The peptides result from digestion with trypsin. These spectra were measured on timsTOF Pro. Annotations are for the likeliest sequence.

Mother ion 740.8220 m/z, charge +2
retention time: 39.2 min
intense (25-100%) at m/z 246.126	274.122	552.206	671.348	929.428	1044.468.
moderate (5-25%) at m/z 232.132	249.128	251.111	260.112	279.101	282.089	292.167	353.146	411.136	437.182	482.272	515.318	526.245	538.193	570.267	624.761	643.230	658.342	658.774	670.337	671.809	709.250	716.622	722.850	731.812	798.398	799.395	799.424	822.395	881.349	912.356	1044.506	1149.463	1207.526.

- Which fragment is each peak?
  670.337 (y6) | 798.398 (y7 +Q) | 929.428 (y8 +M) | 1044.468 (y9 +D) | 1207.526 (y10 +Y) | 274.122 (b2 +SW) | 437.182 (b3 +Y) | 552.206 (b4 +D) | 912.356 (b7 +MQT) | 292.167 (y2-H2O) | 246.126 (a2) | 731.812 (prec-H2O²⁺) | 538.193 (internal YDMQ)

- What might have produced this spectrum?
  1. SWYDMQTSTAYK (0.99)

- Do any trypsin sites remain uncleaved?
  It has none.